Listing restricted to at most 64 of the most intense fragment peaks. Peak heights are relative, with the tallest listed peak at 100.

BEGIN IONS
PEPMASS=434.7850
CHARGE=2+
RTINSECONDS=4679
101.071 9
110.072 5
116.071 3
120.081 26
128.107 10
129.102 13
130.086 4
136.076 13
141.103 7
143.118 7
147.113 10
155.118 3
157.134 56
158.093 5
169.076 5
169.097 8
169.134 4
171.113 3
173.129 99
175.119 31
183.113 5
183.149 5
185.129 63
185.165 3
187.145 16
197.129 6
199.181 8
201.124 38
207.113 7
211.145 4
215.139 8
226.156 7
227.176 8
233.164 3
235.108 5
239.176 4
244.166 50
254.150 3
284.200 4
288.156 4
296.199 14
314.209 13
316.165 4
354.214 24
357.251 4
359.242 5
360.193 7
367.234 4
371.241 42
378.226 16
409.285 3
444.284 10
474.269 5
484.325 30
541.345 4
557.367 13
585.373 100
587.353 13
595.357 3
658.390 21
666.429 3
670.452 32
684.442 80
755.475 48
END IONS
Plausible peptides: {"LAVTLPVR": "firm, 99%"}
Formula: C40H73N11O10 | Theoretical neutral mass: 867.5542 Da | Error: +1.4 ppm | Cleavages seen: 6 of 7 | Order not fixed by the main ion series: P6-V7
Labelled peaks: 143.12 [int(AV-CO)], 157.13 [a2+], 158.09 [y1-NH3+], 169.13 [int(PV-CO)], 171.11 [int(AV)], 173.13 [int(VT-CO)], 175.12 [y1+], 183.11 [int(VT-H2O)], 183.15 [int(LP-CO)], 185.13 [b2+], 187.15 [int(TL-CO)], 197.13 [int(PV)], 201.12 [int(VT)], 211.15 [int(LP)], 215.14 [int(TL)], 284.20 [b3+], 296.20 [int(VTL-H2O)], 314.21 [int(VTL)], 354.21 [y3-NH3+], 367.23 [b4-H2O+], 371.24 [y3+], 484.33 [y4+], 585.37 [y5+], 666.43 [y6-H2O+], 684.44 [y6+], 755.48 [y7+]

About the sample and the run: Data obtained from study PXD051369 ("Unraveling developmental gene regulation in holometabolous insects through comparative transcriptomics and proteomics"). Material from Bombyx mori was analysed. Conditions of this sample: material: whole animal; time: pupa, day 3 post-pupation; stage: pupa. Proteins were proteolysed with trypsin. How were the spectra acquired? On Orbitrap Exploris 480, using HCD.